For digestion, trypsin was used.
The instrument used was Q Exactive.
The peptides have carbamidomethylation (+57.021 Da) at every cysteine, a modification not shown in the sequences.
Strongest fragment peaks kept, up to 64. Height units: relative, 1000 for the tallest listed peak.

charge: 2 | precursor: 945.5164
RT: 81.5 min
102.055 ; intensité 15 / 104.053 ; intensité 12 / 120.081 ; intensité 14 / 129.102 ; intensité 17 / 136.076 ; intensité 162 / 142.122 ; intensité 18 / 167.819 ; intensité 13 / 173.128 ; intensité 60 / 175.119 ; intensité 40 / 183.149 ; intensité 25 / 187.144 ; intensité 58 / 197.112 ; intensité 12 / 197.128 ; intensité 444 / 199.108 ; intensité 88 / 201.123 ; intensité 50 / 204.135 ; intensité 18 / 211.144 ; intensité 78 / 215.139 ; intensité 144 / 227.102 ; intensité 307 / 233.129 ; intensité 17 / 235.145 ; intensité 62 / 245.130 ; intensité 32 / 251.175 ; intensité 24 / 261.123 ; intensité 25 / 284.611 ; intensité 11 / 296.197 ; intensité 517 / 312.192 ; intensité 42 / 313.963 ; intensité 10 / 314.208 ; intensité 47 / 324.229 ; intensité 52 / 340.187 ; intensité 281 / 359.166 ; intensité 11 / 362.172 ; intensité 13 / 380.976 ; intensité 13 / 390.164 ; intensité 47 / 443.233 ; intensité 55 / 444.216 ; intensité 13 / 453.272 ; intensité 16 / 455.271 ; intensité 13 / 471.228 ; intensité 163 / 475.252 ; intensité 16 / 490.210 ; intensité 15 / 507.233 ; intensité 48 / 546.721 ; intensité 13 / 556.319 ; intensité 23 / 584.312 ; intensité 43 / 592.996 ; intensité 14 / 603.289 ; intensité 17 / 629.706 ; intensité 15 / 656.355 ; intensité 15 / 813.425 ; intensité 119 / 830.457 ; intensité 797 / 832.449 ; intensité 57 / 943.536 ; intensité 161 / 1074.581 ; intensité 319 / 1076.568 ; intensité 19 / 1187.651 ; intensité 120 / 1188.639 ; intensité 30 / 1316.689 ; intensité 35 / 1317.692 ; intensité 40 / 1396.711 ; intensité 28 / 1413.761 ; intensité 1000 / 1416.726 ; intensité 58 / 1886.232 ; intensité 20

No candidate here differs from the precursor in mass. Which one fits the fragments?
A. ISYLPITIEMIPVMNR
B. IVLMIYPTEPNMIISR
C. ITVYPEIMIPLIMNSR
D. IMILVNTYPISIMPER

C, ITVYPEIMIPLIMNSR.

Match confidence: 99%
Matched peaks: 175.119 (y1) | 507.233 (y4) | 830.457 (y7) | 943.536 (y8) | 1074.581 (y9) | 1413.761 (y12) | 215.139 (b2) | 314.208 (b3) | 359.166 (y3-NH3) | 490.210 (y4-NH3) | 603.289 (y5-NH3) | 813.425 (y7-NH3) | 197.128 (b2-H2O) | 296.197 (b3-H2O) | 556.319 (b5-H2O) | 187.144 (a2) | 173.128 (int TV-CO) | 183.149 (int IP-CO) | 199.108 (int PE-CO) | 201.123 (int TV) | 211.144 (int IP) | 227.102 (int PE) | 233.129 (int YP-CO) | 245.130 (int IM) | 261.123 (int YP) | 324.229 (int IPL) | 340.187 (int PEI) | 390.164 (int YPE) | 455.271 (int IMIP) | 471.228 (int PEIM) | 584.312 (int PEIMI) | 102.055 (E immonium) | 104.053 (M immonium) | 136.076 (Y immonium)